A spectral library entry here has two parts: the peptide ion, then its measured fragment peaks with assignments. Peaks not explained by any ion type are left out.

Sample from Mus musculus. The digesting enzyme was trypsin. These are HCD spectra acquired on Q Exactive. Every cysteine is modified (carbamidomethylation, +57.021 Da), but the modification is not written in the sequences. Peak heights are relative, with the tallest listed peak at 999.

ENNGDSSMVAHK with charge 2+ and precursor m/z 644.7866
102.055: 417 [a1]
104.053: 131 [immonium M]
110.071: 511 [immonium H]
129.103: 648 [y1-H2O]
130.087: 413 [y1-NH3]
147.113: 999 [y1]
226.083: 776 [b2-H2O]
244.093: 504 [b2]
266.162: 331 [y2-H2O]
284.172: 775 [y2]
340.126: 225 [b3-H2O]
355.210: 848 [y3]
397.150: 234 [b4-H2O]
454.279: 315 [y4]
512.177: 244 [b5-H2O]
585.320: 188 [y5]
635.778: 510 [prec-H2O 2+]
636.279: 642 [prec-NH3 2+]
672.348: 365 [y6]
759.384: 682 [y7]
874.407: 348 [y8]
931.430: 575 [y9]
1028.452: 149 [y10-NH3]
1045.474: 317 [y10]
Certainty: 0.99

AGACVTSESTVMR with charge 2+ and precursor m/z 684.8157
101.071: 115 [a2]
102.055: 88 [immonium E]
112.087: 98 [immonium R-NH3]
129.066: 271 [b2]
133.043: 304 [immonium C(cam)]
175.119: 368 [y1]
200.104: 138 [b3]
289.096: 102 [int GAC]
332.139: 74 [a4]
360.134: 201 [b4]
431.210: 141 [a5]
459.203: 123 [b5]
576.266: 99 [y10-H2O 2+]
593.305: 149 [y5]
722.355: 146 [y6]
809.378: 349 [y7]
892.425: 92 [y8-H2O]
910.432: 999 [y8]
1009.499: 340 [y9]
Certainty: 0.99